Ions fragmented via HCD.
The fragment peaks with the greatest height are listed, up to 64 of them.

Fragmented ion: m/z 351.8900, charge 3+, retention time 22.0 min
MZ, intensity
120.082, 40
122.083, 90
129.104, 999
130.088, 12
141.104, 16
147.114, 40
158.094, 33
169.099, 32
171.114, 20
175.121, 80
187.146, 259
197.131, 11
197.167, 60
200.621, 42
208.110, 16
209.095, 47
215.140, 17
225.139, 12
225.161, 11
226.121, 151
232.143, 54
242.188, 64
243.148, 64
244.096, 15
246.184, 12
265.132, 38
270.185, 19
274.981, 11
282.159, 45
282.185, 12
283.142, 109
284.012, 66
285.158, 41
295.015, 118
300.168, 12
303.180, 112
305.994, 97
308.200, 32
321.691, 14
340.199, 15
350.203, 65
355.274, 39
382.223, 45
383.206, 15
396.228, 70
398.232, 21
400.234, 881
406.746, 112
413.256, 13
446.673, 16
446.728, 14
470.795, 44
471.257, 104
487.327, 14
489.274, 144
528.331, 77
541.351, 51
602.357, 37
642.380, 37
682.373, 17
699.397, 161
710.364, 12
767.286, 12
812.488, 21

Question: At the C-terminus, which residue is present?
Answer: It is arginine (R).

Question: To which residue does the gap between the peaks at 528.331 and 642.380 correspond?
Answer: A residue mass of 114.043, that of asparagine (N), matches the observed gap of 114.049.

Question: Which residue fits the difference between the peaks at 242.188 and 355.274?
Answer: The spacing of 113.086 matches leucine or isoleucine (L/I), whose residue mass is 113.084.

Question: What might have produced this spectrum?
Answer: IKIGNKPAGR
Confidence: confident

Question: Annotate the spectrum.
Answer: y1-NH3 (158.094) | y1 (175.121) | y4++ (200.621) | b2-NH3 (225.161) | internal-PAG (226.121) | y2 (232.143) | b2 (242.188) | internal-IGN (285.158) | internal-GNK (300.168) | y3 (303.180) | y6++ (321.691) | internal-NKP (340.199) | y7++ (350.203) | b3 (355.274) | y4-H2O (382.223) | y4-NH3 (383.206) | y8-NH3++ (398.232) | y4 (400.234) | y8++ (406.746) | internal-KIGN (413.256) | y9++ (470.795) | y5 (528.331) | y6 (642.380) | y7-NH3 (682.373) | y7 (699.397) | y8 (812.488)

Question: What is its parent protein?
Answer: Peptidyl-prolyl cis-trans isomerase E (PPIE, Q9UNP9), residues 146 to 155.

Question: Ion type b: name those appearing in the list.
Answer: b2 and b3.